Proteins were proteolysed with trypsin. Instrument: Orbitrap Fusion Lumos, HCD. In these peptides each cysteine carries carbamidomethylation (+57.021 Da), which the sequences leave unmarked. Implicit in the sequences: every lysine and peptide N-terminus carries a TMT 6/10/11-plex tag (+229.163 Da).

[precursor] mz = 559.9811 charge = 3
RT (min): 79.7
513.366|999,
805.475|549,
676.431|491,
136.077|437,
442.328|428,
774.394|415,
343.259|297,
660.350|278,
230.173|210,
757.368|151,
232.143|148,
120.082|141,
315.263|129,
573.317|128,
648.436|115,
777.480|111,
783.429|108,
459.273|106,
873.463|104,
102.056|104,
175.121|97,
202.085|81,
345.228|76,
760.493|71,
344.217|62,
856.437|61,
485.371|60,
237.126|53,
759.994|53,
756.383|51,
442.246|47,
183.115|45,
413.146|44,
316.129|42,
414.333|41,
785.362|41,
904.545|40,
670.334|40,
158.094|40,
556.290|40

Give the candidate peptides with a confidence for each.
  IVAYEVNSNNIGR, firm, 99%

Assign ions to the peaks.
y1 = 175.121 | y2 = 232.143 | y3 = 345.228 | y4 = 459.273 | y5 = 573.317 | y6 = 660.350 | y7 = 774.394 | y8 = 873.463 | b1 = 343.259 | b2 = 442.328 | b3 = 513.366 | b4 = 676.431 | b5 = 805.475 | b6 = 904.545 | y1-NH3 = 158.094 | y4-NH3 = 442.246 | y5-NH3 = 556.290 | y7-H2O = 756.383 | y7-NH3 = 757.368 | y8-NH3 = 856.437 | a1 = 315.263 | a2 = 414.333 | a3 = 485.371 | a4 = 648.436 | a5 = 777.480 | internal-NS = 202.085 | internal-NSN = 316.129 | imm(E) = 102.056 | imm(Y) = 136.077 | intact tag = 230.173

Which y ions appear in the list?
y1, y2, y3, y4, y5, y6, y7 and y8.